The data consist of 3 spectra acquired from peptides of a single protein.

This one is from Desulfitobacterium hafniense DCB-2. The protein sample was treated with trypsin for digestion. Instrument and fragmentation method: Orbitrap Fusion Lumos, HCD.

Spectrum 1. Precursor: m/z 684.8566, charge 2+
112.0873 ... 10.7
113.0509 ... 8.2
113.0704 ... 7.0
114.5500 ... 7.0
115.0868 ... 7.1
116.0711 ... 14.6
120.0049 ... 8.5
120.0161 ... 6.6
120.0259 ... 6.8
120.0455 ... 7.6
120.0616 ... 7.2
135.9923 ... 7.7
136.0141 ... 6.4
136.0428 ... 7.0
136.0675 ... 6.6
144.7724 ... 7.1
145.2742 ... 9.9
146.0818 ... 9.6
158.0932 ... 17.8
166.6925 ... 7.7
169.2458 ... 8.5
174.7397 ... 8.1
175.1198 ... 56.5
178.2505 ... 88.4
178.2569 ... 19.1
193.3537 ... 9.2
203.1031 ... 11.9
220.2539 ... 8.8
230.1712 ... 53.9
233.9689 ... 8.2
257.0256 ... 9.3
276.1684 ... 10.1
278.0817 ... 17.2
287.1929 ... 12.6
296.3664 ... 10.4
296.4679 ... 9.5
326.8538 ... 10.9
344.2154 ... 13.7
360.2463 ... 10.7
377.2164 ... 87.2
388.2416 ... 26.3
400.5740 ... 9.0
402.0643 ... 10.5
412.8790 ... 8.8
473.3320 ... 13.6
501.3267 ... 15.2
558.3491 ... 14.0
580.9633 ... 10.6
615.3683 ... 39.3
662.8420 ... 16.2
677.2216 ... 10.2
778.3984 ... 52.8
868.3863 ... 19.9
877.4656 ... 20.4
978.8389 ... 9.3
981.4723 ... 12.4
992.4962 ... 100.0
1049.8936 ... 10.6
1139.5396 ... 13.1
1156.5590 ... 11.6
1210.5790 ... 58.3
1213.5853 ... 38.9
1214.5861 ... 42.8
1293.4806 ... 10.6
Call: (tmt)-GTIGGM(diox)VDTTR
Probability: 90%
Next best: none
Ions assigned: 992.4962 is b8, 377.2164 is y3, 175.1198 is y1, 230.1712 is cleaved tag, 778.3984 is b6, 615.3683 is b5, 388.2416 is b2, 877.4656 is b7, 868.3863 is y8, 158.0932 is y1-NH3, 278.0817 is int GGM(diox), 501.3267 is b3, 558.3491 is b4, 473.3320 is a3, 287.1929 is b1, 981.4723 is y9, 203.1031 is int TT, 360.2463 is a2, 112.0873 is imm R-NH3, 276.1684 is y2

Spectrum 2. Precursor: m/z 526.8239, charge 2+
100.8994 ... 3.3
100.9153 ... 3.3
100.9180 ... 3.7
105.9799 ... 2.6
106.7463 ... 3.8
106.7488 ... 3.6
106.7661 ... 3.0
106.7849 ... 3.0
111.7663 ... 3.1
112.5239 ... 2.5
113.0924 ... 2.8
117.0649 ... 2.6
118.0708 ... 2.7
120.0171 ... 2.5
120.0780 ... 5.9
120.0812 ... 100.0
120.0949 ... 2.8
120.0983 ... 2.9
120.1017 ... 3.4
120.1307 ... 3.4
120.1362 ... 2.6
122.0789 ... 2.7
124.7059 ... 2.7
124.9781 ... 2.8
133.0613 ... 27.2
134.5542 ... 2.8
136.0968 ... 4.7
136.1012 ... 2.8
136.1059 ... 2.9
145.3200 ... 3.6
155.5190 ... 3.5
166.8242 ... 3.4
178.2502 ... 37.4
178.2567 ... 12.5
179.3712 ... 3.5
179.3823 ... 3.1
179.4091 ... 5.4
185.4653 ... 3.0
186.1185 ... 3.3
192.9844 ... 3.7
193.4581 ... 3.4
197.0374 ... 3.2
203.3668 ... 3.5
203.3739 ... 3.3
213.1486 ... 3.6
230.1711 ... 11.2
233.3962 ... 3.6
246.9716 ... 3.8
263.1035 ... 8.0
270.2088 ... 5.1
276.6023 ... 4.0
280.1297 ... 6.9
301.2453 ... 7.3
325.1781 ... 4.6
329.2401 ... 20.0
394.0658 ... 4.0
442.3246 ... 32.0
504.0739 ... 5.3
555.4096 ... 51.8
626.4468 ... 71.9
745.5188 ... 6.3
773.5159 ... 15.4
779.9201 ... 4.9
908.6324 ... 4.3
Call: (tmt)-VLLAFFN
Probability: 98%
Next best: none
Ions assigned: 120.0812 is imm F, 626.4468 is b4, 555.4096 is b3, 442.3246 is b2, 133.0613 is y1, 329.2401 is b1, 773.5159 is b5, 230.1711 is cleaved tag, 263.1035 is y2-NH3, 301.2453 is a1, 280.1297 is y2, 745.5188 is a5

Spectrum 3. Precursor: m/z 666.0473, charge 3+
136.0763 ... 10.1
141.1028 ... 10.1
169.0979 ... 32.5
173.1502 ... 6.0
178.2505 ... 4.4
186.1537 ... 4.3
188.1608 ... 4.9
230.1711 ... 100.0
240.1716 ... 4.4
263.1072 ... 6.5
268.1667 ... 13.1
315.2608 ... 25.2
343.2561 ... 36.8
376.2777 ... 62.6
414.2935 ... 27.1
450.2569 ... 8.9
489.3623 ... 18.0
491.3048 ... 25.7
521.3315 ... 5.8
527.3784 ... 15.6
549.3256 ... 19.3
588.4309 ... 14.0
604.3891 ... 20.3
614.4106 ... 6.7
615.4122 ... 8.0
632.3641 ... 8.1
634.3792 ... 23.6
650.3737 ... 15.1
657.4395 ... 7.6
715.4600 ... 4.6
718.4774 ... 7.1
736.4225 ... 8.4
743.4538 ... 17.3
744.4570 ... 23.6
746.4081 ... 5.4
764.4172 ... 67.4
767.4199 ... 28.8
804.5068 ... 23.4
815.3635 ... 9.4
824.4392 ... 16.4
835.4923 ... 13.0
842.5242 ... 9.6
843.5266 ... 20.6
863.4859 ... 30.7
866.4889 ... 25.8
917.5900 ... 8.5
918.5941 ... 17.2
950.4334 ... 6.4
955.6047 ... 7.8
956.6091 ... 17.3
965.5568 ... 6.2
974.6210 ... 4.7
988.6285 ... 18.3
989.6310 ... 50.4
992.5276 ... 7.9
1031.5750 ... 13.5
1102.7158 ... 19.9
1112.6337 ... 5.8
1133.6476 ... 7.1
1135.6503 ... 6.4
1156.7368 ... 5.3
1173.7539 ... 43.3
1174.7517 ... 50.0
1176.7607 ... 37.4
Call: (tmt)-YGVTNVPAVVM(diox)LDK(tmt)
Probability: 90%
Next best: none
Ions assigned: 230.1711 is cleaved tag, 764.4172 is b5, 376.2777 is y1, 863.4859 is b6, 767.4199 is y4, 866.4889 is y5, 491.3048 is y2, 604.3891 is y3, 549.3256 is b3, 650.3737 is b4, 1031.5750 is b8, 268.1667 is int VPA, 835.4923 is a6, 136.0763 is imm Y, 450.2569 is b2, 736.4225 is a5, 632.3641 is b4-H2O, 1133.6476 is y8, 965.5568 is y6, 521.3315 is a3, 1112.6337 is b9-H2O, 746.4081 is b5-H2O

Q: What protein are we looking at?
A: FAD-dependent pyridine nucleotide-disulphide oxidoreductase (Dhaf_0851, B8FX28).

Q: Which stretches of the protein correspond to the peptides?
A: GTIGGMVDTTR (36-46), VLLAFFN (323-329), YGVTNVPAVVMLDK (370-383).

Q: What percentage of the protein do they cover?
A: The coverage comes to 32 of 406 residues, or 8%.